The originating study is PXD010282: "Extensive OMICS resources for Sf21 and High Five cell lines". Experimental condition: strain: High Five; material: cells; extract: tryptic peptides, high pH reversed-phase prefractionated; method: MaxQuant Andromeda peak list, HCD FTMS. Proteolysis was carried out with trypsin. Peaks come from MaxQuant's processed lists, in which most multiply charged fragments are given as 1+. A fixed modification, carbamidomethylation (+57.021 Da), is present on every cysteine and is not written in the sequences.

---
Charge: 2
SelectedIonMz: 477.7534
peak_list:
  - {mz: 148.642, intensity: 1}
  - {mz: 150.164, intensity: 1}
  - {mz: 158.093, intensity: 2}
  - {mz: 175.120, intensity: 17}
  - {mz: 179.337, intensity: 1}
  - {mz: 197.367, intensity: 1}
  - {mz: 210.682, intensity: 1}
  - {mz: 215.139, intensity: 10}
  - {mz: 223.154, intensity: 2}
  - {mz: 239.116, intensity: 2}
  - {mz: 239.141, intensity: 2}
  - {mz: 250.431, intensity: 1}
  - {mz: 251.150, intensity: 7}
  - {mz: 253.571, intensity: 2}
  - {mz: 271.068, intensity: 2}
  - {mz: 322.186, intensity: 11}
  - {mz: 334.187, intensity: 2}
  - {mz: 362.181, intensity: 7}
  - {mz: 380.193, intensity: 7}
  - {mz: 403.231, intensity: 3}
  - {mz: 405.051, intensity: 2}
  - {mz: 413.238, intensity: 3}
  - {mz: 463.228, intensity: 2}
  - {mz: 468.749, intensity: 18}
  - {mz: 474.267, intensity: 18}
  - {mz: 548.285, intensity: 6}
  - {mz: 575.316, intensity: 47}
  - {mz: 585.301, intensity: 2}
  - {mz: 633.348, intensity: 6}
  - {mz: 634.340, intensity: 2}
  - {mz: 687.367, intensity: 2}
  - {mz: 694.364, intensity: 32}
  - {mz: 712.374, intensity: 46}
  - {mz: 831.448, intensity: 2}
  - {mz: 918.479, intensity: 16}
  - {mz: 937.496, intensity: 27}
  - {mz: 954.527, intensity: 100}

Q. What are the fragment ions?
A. y1 (175.120); y3 (403.231); y4 (474.267); y5 (575.316); y6 (712.374); b3 (380.193); y1-NH3 (158.093); y6-H2O (694.364); b3-H2O (362.181); b4-H2O (463.228); a2 (215.139); precursor-H2O 2+ (468.749); internal LH-CO (223.154); internal HT (239.116); internal LH (251.150)

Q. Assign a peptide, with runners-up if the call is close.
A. ELHTAIDR (99%)